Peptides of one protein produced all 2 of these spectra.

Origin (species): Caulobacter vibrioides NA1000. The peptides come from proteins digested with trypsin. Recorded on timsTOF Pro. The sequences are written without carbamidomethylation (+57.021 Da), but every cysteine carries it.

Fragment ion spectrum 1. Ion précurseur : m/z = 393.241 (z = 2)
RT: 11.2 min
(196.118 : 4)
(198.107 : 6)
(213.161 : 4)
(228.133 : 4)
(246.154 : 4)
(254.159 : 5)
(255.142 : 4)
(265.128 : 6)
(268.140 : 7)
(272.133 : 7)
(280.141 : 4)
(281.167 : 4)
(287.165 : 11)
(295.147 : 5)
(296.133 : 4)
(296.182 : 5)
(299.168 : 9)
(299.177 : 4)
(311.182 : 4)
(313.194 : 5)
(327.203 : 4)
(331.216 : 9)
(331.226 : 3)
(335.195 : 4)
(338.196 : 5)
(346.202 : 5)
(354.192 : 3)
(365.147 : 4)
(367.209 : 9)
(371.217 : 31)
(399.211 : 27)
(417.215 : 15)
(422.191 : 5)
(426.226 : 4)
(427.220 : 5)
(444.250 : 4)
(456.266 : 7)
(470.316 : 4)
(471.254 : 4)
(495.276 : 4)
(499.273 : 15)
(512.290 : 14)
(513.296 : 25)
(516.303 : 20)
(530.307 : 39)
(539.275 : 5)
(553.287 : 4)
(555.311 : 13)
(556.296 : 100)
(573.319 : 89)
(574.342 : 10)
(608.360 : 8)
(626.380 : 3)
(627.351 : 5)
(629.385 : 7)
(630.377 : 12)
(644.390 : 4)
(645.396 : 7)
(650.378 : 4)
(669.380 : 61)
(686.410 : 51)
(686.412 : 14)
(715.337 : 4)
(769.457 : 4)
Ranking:
1. VLGGAGRR, secure
Annotation: y6-NH3 556.296; y6 573.319; y7-NH3 669.380; y7 686.410; y3-NH3 371.217; y5 516.303; y5-NH3 499.273; y6^2+ 287.165; y2 331.216; b2 213.161; y7-NH3^2+ 335.195; int LGG 228.133; b4 327.203

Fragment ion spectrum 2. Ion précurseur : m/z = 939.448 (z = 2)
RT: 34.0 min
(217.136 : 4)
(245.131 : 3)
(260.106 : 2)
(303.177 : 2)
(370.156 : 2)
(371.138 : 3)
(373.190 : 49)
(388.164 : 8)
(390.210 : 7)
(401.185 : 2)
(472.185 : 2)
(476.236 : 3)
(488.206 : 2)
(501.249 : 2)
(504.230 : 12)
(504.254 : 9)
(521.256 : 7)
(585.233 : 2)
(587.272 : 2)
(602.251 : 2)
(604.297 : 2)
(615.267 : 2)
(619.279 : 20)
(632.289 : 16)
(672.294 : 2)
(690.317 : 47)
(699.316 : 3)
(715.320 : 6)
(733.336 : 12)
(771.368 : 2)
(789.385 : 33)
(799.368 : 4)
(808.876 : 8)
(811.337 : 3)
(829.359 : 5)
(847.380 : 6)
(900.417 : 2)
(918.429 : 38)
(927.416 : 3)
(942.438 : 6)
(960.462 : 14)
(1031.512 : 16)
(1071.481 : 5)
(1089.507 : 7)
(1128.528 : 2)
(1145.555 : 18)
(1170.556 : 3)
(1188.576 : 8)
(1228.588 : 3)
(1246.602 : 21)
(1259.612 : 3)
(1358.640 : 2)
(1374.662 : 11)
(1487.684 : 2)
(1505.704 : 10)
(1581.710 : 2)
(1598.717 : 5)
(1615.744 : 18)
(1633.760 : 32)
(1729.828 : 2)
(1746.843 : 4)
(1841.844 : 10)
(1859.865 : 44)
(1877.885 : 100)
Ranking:
1. MIQMQTNLEVADNSGAR, secure
Annotation: p 1877.885; b3 373.190; y7 690.317; y9 918.429; y8 789.385; y15 1633.760; y12 1246.602; y6 619.279; y11 1145.555; y15-H2O 1615.744; b5 632.289; y10 1031.512; b8 960.462; b4 504.230; b6 733.336; y14 1505.704; y5 504.254; y15-NH3^2+ 808.876; int QMQ 388.164; b10 1188.576; b9 1089.507; y4 390.210; b7 847.380; b6-H2O 715.320; a2 217.136; y16 1746.843; b2 245.131; b11 1259.612; b10-H2O 1170.556; a4 476.236; y12-H2O 1228.588; y9-H2O 900.417; y14-H2O 1487.684; y3 303.177; y11-NH3 1128.528; int QM 260.106; y8-H2O 771.368; b5-NH3 615.267; y6-NH3 602.251; int IQMQ 501.249; y16-NH3 1729.828; a5 604.297

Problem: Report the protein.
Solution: Large ribosomal subunit protein uL14 (rplN, B8H4E4).

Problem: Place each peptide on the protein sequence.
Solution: MIQMQTNLEVADNSGAR (1-17), VLGGAGRR (24-31).

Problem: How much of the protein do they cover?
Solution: In residues: 25 of 122, or 20%.